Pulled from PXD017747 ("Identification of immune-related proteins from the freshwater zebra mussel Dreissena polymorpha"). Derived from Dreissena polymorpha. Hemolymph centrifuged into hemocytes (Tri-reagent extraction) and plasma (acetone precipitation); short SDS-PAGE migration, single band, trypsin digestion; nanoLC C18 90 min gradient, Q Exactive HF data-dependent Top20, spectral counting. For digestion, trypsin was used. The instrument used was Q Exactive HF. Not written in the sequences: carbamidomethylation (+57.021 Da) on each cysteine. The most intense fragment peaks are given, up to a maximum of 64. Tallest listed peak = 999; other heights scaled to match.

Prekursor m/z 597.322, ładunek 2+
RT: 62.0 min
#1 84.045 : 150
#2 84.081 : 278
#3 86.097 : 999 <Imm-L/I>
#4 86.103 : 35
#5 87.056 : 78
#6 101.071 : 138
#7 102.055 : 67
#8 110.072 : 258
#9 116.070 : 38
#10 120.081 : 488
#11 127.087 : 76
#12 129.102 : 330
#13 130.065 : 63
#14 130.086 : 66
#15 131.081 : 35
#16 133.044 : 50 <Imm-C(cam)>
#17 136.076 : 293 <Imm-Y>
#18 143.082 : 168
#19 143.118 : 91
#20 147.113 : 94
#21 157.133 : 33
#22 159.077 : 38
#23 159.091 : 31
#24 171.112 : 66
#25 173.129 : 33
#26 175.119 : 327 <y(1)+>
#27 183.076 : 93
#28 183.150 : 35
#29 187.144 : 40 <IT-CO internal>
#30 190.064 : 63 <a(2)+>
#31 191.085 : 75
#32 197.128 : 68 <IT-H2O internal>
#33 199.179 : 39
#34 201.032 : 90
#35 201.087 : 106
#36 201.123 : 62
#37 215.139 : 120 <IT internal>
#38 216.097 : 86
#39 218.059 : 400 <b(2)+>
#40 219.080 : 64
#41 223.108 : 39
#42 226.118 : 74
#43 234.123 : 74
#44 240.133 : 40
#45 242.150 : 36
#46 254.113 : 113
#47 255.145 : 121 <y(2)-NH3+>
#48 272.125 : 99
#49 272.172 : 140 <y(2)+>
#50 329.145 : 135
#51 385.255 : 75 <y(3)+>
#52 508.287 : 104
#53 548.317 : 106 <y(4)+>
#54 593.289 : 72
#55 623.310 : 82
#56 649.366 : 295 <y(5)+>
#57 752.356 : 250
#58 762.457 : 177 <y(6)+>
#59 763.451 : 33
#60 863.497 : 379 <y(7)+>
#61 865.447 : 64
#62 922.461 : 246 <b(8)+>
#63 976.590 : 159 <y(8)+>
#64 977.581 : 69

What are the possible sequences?
GCITLTYLPR
Estimated confidence: firm, 99%

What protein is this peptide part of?
DUF4773 domain-containing protein (DPMN_181113, A0A9D4DBQ6), residues 129 to 138.

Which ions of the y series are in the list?
y1, y2, y3, y4, y5, y6, y7 and y8.